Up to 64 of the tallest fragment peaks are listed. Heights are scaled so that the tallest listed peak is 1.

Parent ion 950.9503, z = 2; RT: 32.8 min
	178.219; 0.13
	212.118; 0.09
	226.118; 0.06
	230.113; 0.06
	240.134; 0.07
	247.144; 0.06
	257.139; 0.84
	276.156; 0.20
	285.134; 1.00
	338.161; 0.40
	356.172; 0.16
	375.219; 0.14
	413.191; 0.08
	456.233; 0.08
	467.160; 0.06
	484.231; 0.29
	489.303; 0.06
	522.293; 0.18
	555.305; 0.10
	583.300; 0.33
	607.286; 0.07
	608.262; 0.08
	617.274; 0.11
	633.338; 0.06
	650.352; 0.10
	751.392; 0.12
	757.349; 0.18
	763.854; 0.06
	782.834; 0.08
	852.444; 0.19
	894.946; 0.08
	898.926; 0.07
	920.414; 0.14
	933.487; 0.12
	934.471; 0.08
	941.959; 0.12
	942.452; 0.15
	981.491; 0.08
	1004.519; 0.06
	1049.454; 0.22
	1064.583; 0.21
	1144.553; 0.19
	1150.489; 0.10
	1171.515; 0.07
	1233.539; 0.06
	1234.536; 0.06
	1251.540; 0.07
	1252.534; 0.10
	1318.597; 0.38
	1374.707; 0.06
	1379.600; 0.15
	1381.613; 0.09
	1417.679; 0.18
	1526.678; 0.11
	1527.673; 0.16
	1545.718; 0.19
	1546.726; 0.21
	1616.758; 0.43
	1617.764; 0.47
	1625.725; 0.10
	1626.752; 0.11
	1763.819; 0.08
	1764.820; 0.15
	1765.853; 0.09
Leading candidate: HFAGAVC[Propionamide]YETTQFVEK (prob. 0.90)
PTMs: propionamide on C7
Chemical formula: C86H125N21O26S
Calculated monoisotopic mass: 1899.8825 Da
Precursor error: +1.8 ppm
Matched intensity: 83%
From protein: Unconventional myosin-VI (MYO6, Q9UM54)
Protein positions: 581-596
Organism: Homo sapiens
Precursor neutral mass: 1899.886 Da
Order not fixed by the main ion series: E15-K16
Assignments:
	178.219; 0.13 <none>
	212.118; 0.09 <none>
	226.118; 0.06 <none>
	230.113; 0.06 <TQ internal>
	240.134; 0.07 <none>
	247.144; 0.06 <FV internal>
	257.139; 0.84 <a_2+>
	276.156; 0.20 <y_2+>
	285.134; 1.00 <b_2+>
	338.161; 0.40 <b_3-H2O+>
	356.172; 0.16 <b_3+>
	375.219; 0.14 <y_3+>
	413.191; 0.08 <b_4+>
	456.233; 0.08 <a_5+>
	467.160; 0.06 <C[Propionamide]YE internal>
	484.231; 0.29 <b_5+>
	489.303; 0.06 <none>
	522.293; 0.18 <y_4+>
	555.305; 0.10 <a_6+>
	583.300; 0.33 <b_6+>
	607.286; 0.07 <none>
	608.262; 0.08 <none>
	617.274; 0.11 <b_11-H2O++>
	633.338; 0.06 <none>
	650.352; 0.10 <y_5+>
	751.392; 0.12 <y_6+>
	757.349; 0.18 <b_7+>
	763.854; 0.06 <b_13++>
	782.834; 0.08 <none>
	852.444; 0.19 <y_7+>
	894.946; 0.08 <none>
	898.926; 0.07 <none>
	920.414; 0.14 <b_8+>
	933.487; 0.12 <none>
	934.471; 0.08 <none>
	941.959; 0.12 <precursor-H2O++>
	942.452; 0.15 <precursor-NH3++>
	981.491; 0.08 <y_8+>
	1004.519; 0.06 <none>
	1049.454; 0.22 <b_9+>
	1064.583; 0.21 <none>
	1144.553; 0.19 <y_9+>
	1150.489; 0.10 <b_10+>
	1171.515; 0.07 <none>
	1233.539; 0.06 <b_11-H2O+>
	1234.536; 0.06 <b_11-H2O+ isotope>
	1251.540; 0.07 <b_11+>
	1252.534; 0.10 <b_11+ isotope>
	1318.597; 0.38 <y_10+>
	1374.707; 0.06 <none>
	1379.600; 0.15 <b_12+>
	1381.613; 0.09 <none>
	1417.679; 0.18 <y_11+>
	1526.678; 0.11 <b_13+>
	1527.673; 0.16 <b_13+ isotope>
	1545.718; 0.19 <y_13+>
	1546.726; 0.21 <y_13+ isotope>
	1616.758; 0.43 <y_14+>
	1617.764; 0.47 <y_14+ isotope>
	1625.725; 0.10 <b_14+>
	1626.752; 0.11 <none>
	1763.819; 0.08 <y_15+>
	1764.820; 0.15 <y_15+ isotope>
	1765.853; 0.09 <none>

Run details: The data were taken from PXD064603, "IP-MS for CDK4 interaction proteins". Origin (species): Homo sapiens. The protease used was trypsin. The instrument in this experiment was Orbitrap Fusion Lumos; ions were fragmented by HCD.